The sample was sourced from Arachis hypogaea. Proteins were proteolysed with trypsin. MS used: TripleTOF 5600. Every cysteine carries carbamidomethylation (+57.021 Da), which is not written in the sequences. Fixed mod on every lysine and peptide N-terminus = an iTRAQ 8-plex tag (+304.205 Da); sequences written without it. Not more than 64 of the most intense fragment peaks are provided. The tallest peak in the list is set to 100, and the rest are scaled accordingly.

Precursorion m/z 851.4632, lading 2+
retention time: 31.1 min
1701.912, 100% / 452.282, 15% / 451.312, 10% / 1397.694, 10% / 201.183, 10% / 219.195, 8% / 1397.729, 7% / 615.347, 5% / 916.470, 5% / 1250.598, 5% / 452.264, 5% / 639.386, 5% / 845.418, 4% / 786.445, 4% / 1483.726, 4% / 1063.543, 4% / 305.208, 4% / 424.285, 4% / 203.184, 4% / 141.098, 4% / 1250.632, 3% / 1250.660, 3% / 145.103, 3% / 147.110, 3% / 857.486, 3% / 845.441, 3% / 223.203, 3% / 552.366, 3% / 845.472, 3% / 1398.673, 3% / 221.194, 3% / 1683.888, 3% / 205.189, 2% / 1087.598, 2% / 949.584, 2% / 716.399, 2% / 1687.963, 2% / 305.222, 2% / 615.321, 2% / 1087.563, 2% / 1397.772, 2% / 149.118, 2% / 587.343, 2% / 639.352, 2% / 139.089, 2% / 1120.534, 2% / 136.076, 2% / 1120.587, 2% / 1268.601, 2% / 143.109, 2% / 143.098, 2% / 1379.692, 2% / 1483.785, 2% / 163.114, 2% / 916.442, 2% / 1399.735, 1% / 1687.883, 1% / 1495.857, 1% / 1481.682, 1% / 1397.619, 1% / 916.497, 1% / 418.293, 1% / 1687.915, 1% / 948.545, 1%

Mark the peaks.
1701.912 precursor, 452.282 b1, 451.312 y1, 615.347 b2, 916.470 b5, 639.386 y3, 786.445 y4, 1063.543 b6, 424.285 a1, 1250.632 y8, 857.486 y5, 845.441 b4, 716.399 b3, 1087.563 y7, 587.343 a2, 136.076 immonium Y

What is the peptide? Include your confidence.
FYTEAFGMK, probability 99%

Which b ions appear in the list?
b1, b2, b3, b4, b5 and b6.